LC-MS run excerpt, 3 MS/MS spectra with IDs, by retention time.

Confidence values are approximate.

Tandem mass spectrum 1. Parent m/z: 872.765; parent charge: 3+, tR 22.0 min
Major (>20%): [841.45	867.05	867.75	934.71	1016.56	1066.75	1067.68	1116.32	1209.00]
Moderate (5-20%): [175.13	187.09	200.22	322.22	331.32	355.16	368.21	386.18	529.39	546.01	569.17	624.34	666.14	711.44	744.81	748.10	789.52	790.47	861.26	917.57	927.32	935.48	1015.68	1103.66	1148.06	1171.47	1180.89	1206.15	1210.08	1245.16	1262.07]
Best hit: QAGEVTYADAHKERPNEGVIEFR
Confidence: very likely
Molecular formula: C113H174N34O38 | Calculated monoisotopic mass: 2615.2728 Da | Bond coverage: 8 of 22 | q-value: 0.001 | Residues the ladder does not order: Q1-A2, T6-Y7, A8-D9, A10-E21
Marked peaks: 867.05 p-18(3+), 1066.75 y(18)(2+), 1116.32 y(19)(2+), 934.71 y(16)(2+), 841.45 y(14)(2+), 1209.00 y(21)(2+), 1180.89 y(20)(2+), 200.22 b(2), 711.44 y(18)(3+), 1148.06 b(21)(2+), 368.21 b(4)-18, 322.22 y(2), 569.17 b(6)-17, 744.81 y(19)(3+), 386.18 b(4), 1171.47 y(20)-18(2+), 175.13 y(1)

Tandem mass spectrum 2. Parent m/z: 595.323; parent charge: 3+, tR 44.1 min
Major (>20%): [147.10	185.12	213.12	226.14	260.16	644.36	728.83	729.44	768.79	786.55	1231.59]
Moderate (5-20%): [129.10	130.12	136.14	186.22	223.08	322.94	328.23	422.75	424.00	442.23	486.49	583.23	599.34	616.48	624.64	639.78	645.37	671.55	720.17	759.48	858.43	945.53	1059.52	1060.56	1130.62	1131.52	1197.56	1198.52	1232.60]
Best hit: VIDPQTANSVDLRDIK
Confidence: near certain
Molecular formula: C76H130N22O27 | Calculated monoisotopic mass: 1782.9476 Da | Bond coverage: 11 of 15 | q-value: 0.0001 | Residues the ladder does not order: V1-I2, P4-Q5, L12-D14
Marked peaks: 185.12 a(2), 728.83 y(13)(2+), 260.16 y(2), 786.55 y(14)(2+), 1231.59 y(11), 213.12 b(2), 644.36 y(5), 147.10 y(1), 1130.62 y(10), 1232.60 y(11)+i, 616.48 y(11)(2+), 129.10 y(1)-18, 486.49 y(13)(3+), 759.48 y(6), 1059.52 y(9), 945.53 y(8), 328.23 b(3), 322.94 y(5)(2+), 671.55 y(12)-18(2+), 1131.52 y(10)+i, 645.37 y(5)+i, 1060.56 y(9)+i, 858.43 y(7)

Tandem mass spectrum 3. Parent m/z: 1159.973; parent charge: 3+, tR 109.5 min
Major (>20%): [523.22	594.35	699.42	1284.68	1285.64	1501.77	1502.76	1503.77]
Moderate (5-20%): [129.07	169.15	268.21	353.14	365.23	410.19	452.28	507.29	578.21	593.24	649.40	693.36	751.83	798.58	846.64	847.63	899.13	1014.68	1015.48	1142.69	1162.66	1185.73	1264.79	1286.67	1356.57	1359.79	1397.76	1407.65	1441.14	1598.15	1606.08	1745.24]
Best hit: AAPAPVAAPTPAVAVPSPAVAAVPSGVFTDVPISNIR
Confidence: very likely
Molecular formula: C159H257N41O46 | Calculated monoisotopic mass: 3476.9031 Da | Bond coverage: 11 of 36 | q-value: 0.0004 | Residues the ladder does not order: A1-V6, P9-T10, P11-A12, V13-A14, P16-V23, P24-F28, T29-D30, P32-R37
Marked peaks: 1501.77 y(14), 1502.76 y(14)+i, 1284.68 b(15), 1285.64 b(15)+i, 699.42 y(6), 798.58 y(7), 649.40 b(8), 1015.48 b(12), 1014.68 y(9), 578.21 b(7), 847.63 b(10), 507.29 b(6), 1185.73 b(14)

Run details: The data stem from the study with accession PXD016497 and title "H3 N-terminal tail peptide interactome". The specimen is from Xenopus laevis. The sample: material: egg extract; extract: biotinylated H3.3 N-terminal tail peptide pull-down, streptavidin beads. Protease for the digest: trypsin. The spectra come from Orbitrap Fusion, and fragmentation was by HCD. The fragment scans are low resolution (about ±0.5 m/z).